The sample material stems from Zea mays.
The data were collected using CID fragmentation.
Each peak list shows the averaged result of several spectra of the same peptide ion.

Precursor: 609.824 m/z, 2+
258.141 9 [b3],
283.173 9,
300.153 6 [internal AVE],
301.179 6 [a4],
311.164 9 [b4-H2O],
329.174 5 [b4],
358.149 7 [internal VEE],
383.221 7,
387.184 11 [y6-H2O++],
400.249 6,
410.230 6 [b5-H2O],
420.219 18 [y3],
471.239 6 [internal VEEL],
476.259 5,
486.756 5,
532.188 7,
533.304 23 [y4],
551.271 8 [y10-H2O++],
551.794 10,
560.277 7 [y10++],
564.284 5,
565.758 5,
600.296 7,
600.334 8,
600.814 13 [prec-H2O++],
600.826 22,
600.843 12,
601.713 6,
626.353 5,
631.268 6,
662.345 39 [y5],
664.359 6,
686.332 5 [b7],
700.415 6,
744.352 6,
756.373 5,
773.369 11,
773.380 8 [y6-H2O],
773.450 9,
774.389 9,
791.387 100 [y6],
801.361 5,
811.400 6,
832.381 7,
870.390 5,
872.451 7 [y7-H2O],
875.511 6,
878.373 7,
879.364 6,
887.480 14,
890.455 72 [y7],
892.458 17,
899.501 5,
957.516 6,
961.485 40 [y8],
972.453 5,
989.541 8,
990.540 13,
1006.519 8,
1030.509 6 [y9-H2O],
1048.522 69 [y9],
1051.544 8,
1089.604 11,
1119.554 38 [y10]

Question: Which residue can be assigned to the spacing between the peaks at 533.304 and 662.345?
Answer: A difference of 129.041 is observed; it matches glutamate (E), residue mass 129.043.

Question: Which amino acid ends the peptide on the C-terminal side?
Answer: That is lysine (K).

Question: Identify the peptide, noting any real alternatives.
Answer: VASAVEELC(+57.02)LK - very strong

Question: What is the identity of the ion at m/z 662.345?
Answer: m/z 662.345, ion y5, the last 5 residues (ELCLK), charge 1+.

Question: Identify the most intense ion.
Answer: m/z 791.387 is due to y6, that is, the last 6 residues (EELCLK), charge 1+.

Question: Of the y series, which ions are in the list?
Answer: y3, y4, y5, y6, y7, y8, y9 and y10.

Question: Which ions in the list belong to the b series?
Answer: b3, b4 and b7.